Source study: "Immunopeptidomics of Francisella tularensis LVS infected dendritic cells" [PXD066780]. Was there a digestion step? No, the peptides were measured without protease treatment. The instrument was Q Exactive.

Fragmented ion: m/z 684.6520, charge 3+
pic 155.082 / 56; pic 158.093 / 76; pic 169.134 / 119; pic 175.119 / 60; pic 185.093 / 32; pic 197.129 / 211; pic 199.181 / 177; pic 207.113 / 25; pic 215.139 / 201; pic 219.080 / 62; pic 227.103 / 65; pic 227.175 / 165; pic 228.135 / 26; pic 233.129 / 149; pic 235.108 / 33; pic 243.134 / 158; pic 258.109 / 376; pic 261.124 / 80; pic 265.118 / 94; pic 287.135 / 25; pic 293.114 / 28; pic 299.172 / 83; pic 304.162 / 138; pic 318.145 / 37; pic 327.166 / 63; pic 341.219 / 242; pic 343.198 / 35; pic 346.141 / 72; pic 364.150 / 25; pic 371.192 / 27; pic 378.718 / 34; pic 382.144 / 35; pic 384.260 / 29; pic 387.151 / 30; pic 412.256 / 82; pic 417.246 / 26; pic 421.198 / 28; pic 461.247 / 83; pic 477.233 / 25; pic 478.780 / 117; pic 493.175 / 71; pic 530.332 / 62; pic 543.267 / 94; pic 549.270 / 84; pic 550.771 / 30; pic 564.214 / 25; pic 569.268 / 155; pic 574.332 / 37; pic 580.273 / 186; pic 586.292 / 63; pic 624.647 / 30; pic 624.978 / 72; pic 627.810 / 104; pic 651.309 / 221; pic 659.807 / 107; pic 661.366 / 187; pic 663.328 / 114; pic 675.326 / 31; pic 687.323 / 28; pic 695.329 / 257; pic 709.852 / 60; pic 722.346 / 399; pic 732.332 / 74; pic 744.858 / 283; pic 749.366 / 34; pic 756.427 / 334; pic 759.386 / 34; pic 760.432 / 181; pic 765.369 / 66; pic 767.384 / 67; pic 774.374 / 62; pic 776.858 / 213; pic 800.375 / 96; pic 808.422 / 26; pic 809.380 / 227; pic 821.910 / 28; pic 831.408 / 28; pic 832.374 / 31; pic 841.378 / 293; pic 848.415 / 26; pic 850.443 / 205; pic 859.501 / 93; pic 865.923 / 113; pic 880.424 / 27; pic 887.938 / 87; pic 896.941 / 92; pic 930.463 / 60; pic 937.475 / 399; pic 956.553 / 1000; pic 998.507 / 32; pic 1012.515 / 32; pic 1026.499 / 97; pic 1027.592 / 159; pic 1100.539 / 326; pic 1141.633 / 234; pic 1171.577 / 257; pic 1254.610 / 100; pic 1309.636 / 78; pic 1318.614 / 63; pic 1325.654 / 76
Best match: GAEIEYAM(ox)AYSKAAFERE
Confidence: secure
Other candidates: none
PTMs: oxidation on M8 | Elemental formula: C90H134N22O31S | Calculated monoisotopic mass: 2050.9306 Da | Bonds covered: 13 of 17 | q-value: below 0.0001 | Protein: Myeloid-derived growth factor (Mydgf, Q9CPT4) | Position in protein: 107-124 | Taxon: Mus musculus | Observed mass: 2050.934 Da | Order not fixed by the main ion series: G1-E3, F15-E16, R17-E18
Ions assigned: 258.11: b3 | 287.14: y2-NH3 | 304.16: y2 | 343.20: a4 | 346.14: int. EYA-H2O | 364.15: int. EYA | 371.19: b4 | 382.14: int. YAM(ox) | 477.23: int. IEYA | 550.77: y9²⁺ | 580.27: y4 | 586.29: y10²⁺ | 627.81: y11-CH4SO²⁺ | 651.31: y5 | 659.81: y11²⁺ | 663.33: y12-CH4SO²⁺ | 695.33: y12²⁺ | 722.35: y6 | 744.86: y13-CH4SO²⁺ | 776.86: y13²⁺ | 809.38: y14-CH4SO²⁺ | 832.37: y14-H2O²⁺ | 841.38: y14²⁺ | 850.44: y7 | 937.48: y8 | 1100.54: y9 | 1171.58: y10 | 1254.61: y11-CH4SO | 1318.61: y11 | 1325.65: y12-CH4SO